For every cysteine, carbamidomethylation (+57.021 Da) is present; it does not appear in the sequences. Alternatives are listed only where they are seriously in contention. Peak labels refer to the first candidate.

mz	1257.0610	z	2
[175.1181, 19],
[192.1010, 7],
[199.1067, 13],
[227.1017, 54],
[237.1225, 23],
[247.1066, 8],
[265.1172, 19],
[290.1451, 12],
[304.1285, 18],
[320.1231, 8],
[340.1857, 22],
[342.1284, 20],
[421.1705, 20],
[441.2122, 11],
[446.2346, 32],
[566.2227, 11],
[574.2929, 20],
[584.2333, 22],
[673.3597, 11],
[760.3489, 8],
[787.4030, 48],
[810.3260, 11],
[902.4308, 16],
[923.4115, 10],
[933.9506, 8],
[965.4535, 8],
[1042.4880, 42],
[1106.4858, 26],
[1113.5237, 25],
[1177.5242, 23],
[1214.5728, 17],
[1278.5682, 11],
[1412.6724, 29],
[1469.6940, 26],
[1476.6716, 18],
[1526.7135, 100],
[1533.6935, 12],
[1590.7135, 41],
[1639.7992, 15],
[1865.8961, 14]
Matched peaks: 1526.7135 = y16-CH4SO+, 227.1017 = int. PE, 787.4030 = y7+, 1042.4880 = y10-CH4SO+, 1590.7135 = y16+, 446.2346 = y4+, 1412.6724 = y14-CH4SO+, 1469.6940 = y15-CH4SO+, 1106.4858 = y10+, 1113.5237 = y11-CH4SO+, 237.1225 = a2+, 1177.5242 = y11+, 340.1857 = int. PEI, 584.2333 = b5+, 421.1705 = int. TGFD, 574.2929 = y5+, 342.1284 = int. DPE, 265.1172 = b2+, 175.1181 = y1+, 1476.6716 = y14+, 304.1285 = b3-H2O+, 1214.5728 = y12-CH4SO+, 902.4308 = y8+, 1639.7992 = y17-CH4SO+, 1865.8961 = y19-CH4SO+, 199.1067 = int. PT, 1533.6935 = y15+, 290.1451 = y2+, 1278.5682 = y12+, 810.3260 = b7+, 673.3597 = y6+, 566.2227 = b5-H2O+, 923.4115 = b8+, 965.4535 = y19++, 247.1066 = b2-H2O+, 320.1231 = int. GFD
Peptide call: YTGFDPEIGGPTTAGM[+15.9949]N[+0.9840]NVQGVDR - 0.95
PTMs: oxidation on M16 and deamidation on N17
Elemental formula: C106H161N29O40S
Calculated mass: 2512.1176 Da
Explained intensity: 96%
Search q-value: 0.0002
Species: Flavobacterium johnsoniae

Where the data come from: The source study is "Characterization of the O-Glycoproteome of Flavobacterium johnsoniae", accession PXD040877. Sample from Flavobacterium johnsoniae UW101. Sample details: strain: UW101; extract: SDS-PAGE gel bands, trypsin digest. Proteolysis was carried out with trypsin. Tandem mass spectra were obtained on Orbitrap Fusion Lumos.